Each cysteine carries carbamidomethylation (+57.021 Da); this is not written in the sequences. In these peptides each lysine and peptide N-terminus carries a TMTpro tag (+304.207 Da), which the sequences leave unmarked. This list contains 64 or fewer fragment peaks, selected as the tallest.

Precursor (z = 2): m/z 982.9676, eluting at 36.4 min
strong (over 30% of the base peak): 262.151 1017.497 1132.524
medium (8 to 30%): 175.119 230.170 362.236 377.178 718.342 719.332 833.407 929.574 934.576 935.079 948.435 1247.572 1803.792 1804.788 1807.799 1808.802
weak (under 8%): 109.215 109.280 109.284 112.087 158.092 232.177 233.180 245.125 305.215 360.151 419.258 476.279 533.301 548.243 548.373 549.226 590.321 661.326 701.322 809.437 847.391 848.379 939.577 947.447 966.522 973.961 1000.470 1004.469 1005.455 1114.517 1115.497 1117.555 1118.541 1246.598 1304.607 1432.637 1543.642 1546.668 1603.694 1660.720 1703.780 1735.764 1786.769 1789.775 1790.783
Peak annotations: 262.151 = y2+; 1017.497 = y10+; 1132.524 = y11+; 718.342 = y7+; 948.435 = b8+; 175.119 = y1+; 833.407 = b7+; 377.178 = y3+; 362.236 = b1+; 1247.572 = b11+; 305.215 = whole tag; 1703.780 = b16+; 158.092 = y1-NH3+; 973.961 = p-H2O++; 245.125 = y2-NH3+; 1005.455 = b9+; 476.279 = b3+; 419.258 = b2+; 1546.668 = y16+; 533.301 = b4+; 590.321 = b5+; 1115.497 = y11-NH3+; 1603.694 = y17+; 548.243 = y5+; 1118.541 = b10+; 847.391 = y8+; 112.087 = immonium R-NH3; 1000.470 = y10-NH3+; 1304.607 = b12+; 701.322 = y7-NH3+; 661.326 = y6+; 360.151 = y3-NH3+; 1432.637 = y14+; 1114.517 = y11-H2O+
Sequence: GGGGGQDN(deam)GLEGLGNDSR (0.99)
PTMs: deamidation on N8; Chemical formula: C71[13C]7H126N24[15N]2O33; Monoisotopic mass: 1963.9156 Da; Precursor mass error: +2.6 ppm; Explained intensity: 64%; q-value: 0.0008; Protein: U1 small nuclear ribonucleoprotein 70 kDa (SNRNP70, P08621); Residues: 394-411; Taxon: Homo sapiens; Precursor neutral mass: 1963.921 Da; Residues the ladder does not order: Q6-D7, G14-N15

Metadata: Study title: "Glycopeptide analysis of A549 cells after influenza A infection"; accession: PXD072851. The sample: organism: Homo sapiens; influenza A virus; strain: A549; material: cells; fraction: F14. Proteins were proteolysed with trypsin. Method used for fragmentation: HCD.